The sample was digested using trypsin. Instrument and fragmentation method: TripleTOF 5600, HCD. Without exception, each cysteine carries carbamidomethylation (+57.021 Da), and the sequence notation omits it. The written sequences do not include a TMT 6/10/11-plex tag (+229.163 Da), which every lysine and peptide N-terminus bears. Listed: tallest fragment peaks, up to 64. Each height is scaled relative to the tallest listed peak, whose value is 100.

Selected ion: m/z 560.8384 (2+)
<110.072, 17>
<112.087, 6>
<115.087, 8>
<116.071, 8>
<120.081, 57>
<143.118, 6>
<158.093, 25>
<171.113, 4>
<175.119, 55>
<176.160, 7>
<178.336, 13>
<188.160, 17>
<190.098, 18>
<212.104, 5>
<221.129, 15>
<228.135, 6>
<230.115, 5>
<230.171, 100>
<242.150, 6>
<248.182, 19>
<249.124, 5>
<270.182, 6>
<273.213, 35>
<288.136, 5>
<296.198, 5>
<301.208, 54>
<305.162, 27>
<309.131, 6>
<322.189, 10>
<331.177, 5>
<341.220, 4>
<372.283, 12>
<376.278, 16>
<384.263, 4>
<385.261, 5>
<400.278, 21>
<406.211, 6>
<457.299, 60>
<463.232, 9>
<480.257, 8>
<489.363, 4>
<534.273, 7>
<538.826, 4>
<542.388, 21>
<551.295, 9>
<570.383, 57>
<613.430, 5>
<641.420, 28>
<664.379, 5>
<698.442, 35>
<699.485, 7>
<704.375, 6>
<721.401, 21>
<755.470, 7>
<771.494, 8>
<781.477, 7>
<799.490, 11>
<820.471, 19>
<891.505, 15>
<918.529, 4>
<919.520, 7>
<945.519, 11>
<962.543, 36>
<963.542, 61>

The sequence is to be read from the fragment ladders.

Precursor m/z 560.8384, charge 2+, neutral mass 1119.662 Da.

Take water plus a proton (19.018) as the start and read the y series from the C-terminus:
y1 175.119: +156.101 = R
y2 322.189: +147.070 = F
y4 480.257: +158.068 = a gap that fits A + S, or G + T (order open)
y5 551.295: +71.038 = A
y6 664.379: +113.084 = L/I
y7 721.401: +57.022 = G
y8 820.471: +99.070 = V
From the last y ion up to MH+: 300.20 = A with the terminal +229.16

Reading the b ions from the N-terminus, with a proton (1.007) as the start:
b1 301.208: +300.201 = A with the terminal +229.16
b2 400.278: +99.070 = V
b3 457.299: +57.021 = G
b4 570.383: +113.084 = L/I
b5 641.420: +71.037 = A
b6 698.442: +57.022 = G
b7 799.490: +101.048 = T
MH+ - H2O - last b ion: 303.17 = a gap that fits F + R (order open)

The peptide in the match is AVGLAGTFR, at 1119.660 Da by calculation. The masses do not tell L from I, so that choice is not read from the ladders.

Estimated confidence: 0.99
Peak assignments: 230.171 whole tag | 457.299 b3 | 570.383 b4 | 120.081 F immonium | 175.119 y1 | 301.208 b1 | 273.213 a1 | 698.442 b6 | 641.420 b5 | 305.162 y2-NH3 | 158.093 y1-NH3 | 542.388 a4 | 400.278 b2 | 721.401 y7 | 820.471 y8 | 221.129 internal-TF-CO | 372.283 a2 | 799.490 b7 | 322.189 y2 | 551.295 y5 | 463.232 y4-NH3 | 771.494 a7 | 480.257 y4 | 781.477 b7-H2O | 534.273 y5-NH3 | 270.182 internal-VGL | 143.118 internal-GL-CO | 406.211 y3-NH3 | 242.150 internal-GLA | 112.087 R-NH3 immonium | 704.375 y7-NH3 | 249.124 internal-TF | 230.115 internal-AGT | 212.104 internal-AGT-H2O | 664.379 y6 | 613.430 a5 | 171.113 internal-GL | 341.220 internal-VGLA